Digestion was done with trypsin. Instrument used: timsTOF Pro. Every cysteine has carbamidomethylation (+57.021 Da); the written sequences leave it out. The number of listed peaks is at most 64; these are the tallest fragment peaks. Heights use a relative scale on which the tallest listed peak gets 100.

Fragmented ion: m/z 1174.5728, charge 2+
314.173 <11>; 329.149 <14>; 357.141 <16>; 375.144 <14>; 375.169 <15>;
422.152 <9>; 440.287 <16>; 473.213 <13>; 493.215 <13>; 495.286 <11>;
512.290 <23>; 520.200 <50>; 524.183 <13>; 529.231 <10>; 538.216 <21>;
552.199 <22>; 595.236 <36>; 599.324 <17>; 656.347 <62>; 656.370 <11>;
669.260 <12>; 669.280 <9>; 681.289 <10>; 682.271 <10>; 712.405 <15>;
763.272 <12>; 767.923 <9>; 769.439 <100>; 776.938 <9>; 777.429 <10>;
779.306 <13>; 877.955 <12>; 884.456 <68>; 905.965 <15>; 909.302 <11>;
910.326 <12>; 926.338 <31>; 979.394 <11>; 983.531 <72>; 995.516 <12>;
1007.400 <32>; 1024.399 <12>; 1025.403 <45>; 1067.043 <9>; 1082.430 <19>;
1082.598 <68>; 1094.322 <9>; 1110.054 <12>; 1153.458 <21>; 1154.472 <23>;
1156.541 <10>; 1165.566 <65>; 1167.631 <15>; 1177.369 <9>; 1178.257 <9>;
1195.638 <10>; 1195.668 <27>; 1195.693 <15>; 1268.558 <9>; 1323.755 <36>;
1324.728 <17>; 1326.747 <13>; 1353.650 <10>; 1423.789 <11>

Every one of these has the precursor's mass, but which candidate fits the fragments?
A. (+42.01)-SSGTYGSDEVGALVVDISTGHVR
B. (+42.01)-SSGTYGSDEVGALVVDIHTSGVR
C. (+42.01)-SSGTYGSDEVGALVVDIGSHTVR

(C)
Matched ions (b and y): 17 for A, 17 for B and 19 for C.

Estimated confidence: 99%
Fragment assignments: 769.439 y7, 983.531 y9, 1082.598 y10, 884.456 y8, 1165.566 prec-H2O++, 656.347 y6, 520.200 b5-H2O, 1025.403 b10, 1323.755 y13, 595.236 b6, 1007.400 b10-H2O, 926.338 b9, 1195.668 y11, 512.290 y4, 1154.472 b12 M+1, 1153.458 b12, 538.216 b5, 1082.430 b11, 599.324 y5, 357.141 b4-H2O, 905.965 y18++, 375.144 b4, 1110.054 y22++, 314.173 int. VVD, 682.271 b7, 767.923 y15-NH3++